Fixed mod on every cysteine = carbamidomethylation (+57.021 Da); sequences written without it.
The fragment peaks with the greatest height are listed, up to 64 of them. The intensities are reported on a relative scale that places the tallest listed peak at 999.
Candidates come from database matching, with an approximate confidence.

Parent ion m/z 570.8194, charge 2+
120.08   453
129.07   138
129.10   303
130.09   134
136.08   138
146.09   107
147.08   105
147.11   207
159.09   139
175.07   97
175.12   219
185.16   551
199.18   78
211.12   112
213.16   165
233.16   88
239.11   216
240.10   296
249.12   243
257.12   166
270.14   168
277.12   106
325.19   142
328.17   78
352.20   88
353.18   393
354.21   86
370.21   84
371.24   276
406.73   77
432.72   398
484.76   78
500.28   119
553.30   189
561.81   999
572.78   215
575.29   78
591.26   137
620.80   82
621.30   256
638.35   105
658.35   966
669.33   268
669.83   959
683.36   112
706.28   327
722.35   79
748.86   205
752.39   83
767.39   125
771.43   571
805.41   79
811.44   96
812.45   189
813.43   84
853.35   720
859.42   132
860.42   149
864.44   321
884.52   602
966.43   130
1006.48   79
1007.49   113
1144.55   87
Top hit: QQLLSAEPVR
How sure: 99%
PTMs: none
Calculated mass: 1139.6299 Da
Explained intensity: 35%
Bonds covered: 6 of 9
Order not shown by the fragments: S5-A6, P8-V9
Fragment annotation:
120.08   453 none
129.07   138 none
129.10   303 none
130.09   134 none
136.08   138 none
146.09   107 none
147.08   105 none
147.11   207 none
159.09   139 none
175.07   97 none
175.12   219 y1
185.16   551 none
199.18   78 none
211.12   112 none
213.16   165 none
233.16   88 none
239.11   216 b2-H2O
240.10   296 b2-NH3
249.12   243 none
257.12   166 b2
270.14   168 none
277.12   106 none
325.19   142 none
328.17   78 none
352.20   88 b3-H2O
353.18   393 b3-NH3
354.21   86 y3-NH3
370.21   84 b3
371.24   276 y3
406.73   77 none
432.72   398 none
484.76   78 none
500.28   119 y4
553.30   189 none
561.81   999 precursor-H2O²⁺
572.78   215 none
575.29   78 none
591.26   137 none
620.80   82 none
621.30   256 none
638.35   105 none
658.35   966 y6
669.33   268 none
669.83   959 none
683.36   112 none
706.28   327 none
722.35   79 none
748.86   205 none
752.39   83 b7-H2O
767.39   125 none
771.43   571 y7
805.41   79 none
811.44   96 none
812.45   189 none
813.43   84 none
853.35   720 none
859.42   132 none
860.42   149 none
864.44   321 none
884.52   602 y8
966.43   130 none
1006.48   79 none
1007.49   113 none
1144.55   87 none

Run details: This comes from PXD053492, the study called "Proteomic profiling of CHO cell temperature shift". Sample organism: Cricetulus griseus. Conditions of this sample: strain: CHO-K1 (monoclonal antibody producing); material: cells; medium: SFM-II; treatment: temperature shift to 31 °C. Cleaved with trypsin. Tandem mass spectra were obtained on Orbitrap Eclipse by means of HCD fragmentation.